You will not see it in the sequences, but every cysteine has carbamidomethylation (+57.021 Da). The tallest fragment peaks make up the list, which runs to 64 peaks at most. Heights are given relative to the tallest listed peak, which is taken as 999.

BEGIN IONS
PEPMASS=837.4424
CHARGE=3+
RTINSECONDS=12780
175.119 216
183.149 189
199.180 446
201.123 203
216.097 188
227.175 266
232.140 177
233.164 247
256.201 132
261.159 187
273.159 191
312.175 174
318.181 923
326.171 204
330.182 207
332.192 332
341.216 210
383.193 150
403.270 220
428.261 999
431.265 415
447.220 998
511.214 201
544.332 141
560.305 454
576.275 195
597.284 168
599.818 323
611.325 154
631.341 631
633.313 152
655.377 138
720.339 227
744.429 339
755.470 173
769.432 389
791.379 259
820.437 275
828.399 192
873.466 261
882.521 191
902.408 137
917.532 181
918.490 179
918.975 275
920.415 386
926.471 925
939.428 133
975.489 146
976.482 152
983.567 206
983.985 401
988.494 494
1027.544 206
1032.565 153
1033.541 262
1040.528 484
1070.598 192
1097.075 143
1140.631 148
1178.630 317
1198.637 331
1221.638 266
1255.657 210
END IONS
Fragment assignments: 175.119 y1, 232.140 y2, 318.181 b3, 326.171 internal IDP, 403.270 a4, 428.261 y4, 431.265 b4, 769.432 y7, 820.437 y15^2, 882.521 y8, 926.471 y17^2, 976.482 b18-H2O^2, 983.567 y9, 983.985 y18^2, 1027.544 b10, 1040.528 y19^2, 1070.598 y10, 1097.075 y20^2, 1140.631 b11, 1255.657 precursor^2
Putative peptide: GLFIIDPDGVIM[Dioxidation]HSTINNLPVGR [0.85]
Modified residues: dioxidation on M12
Monoisotopic mass: 2509.2999 Da
Precursor mass error: +2.2 ppm
Bonds covered: 14 of 22

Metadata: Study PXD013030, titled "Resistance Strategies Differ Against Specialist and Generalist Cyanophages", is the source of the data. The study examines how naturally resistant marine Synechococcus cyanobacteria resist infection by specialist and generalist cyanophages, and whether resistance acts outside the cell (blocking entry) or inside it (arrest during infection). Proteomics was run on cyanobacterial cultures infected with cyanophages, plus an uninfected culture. Sample details: organism: Synechococcus; treatment: uninfected. The peptides result from digestion with trypsin. Precursors were fragmented using HCD; instrument: Q Exactive.